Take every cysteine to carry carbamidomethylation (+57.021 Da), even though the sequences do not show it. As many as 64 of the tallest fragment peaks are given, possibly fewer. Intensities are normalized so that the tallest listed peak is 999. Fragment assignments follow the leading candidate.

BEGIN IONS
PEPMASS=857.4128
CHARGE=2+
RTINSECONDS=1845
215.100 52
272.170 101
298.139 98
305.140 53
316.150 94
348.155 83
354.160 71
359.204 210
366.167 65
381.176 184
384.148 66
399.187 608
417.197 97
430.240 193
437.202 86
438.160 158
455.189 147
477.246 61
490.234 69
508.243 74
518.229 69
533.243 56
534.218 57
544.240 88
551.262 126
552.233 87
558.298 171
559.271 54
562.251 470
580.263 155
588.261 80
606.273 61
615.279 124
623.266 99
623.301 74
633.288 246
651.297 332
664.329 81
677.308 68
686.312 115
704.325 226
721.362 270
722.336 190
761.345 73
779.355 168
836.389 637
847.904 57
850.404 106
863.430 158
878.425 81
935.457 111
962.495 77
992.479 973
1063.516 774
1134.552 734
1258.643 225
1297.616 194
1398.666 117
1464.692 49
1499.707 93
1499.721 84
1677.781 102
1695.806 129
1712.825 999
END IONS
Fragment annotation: [(992.479, "y9"), (1063.516, "y10"), (1134.552, "y11"), (836.389, "y7"), (399.187, "b4-H2O"), (562.251, "b5-H2O"), (651.297, "b6"), (721.362, "y6"), (633.288, "b6-H2O"), (704.325, "b7-H2O"), (359.204, "y3"), (1297.616, "y12"), (430.240, "y4"), (722.336, "b7"), (558.298, "y5"), (779.355, "b8"), (580.263, "b5"), (1398.666, "y13"), (935.457, "y8"), (272.170, "y2"), (298.139, "b3-H2O"), (417.197, "b4"), (316.150, "b3"), (1499.707, "y14"), (437.202, "internal TTYA"), (348.155, "internal TTY-H2O"), (878.425, "b9"), (623.301, "a6"), (761.345, "b8-H2O"), (366.167, "internal TTY"), (559.271, "y11-NH3++"), (215.100, "b2")]
Candidate: DVTTYAAGVDYQASPR
How sure: firm
Modifications: none | Calculated monoisotopic mass: 1712.8006 Da | Backbone bonds with an ion: 13 of 15 | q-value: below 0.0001 | From protein: Long-chain fatty acid transport protein (CCNA_02179, A0A0H3CA13) | Protein positions: 325-340 | Taxon: Caulobacter vibrioides

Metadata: The sample is from Caulobacter vibrioides NA1000. Recorded for this sample: strain: NA1000; material: whole cells. Enzyme: trypsin. The experiment used timsTOF Pro as its mass spectrometer.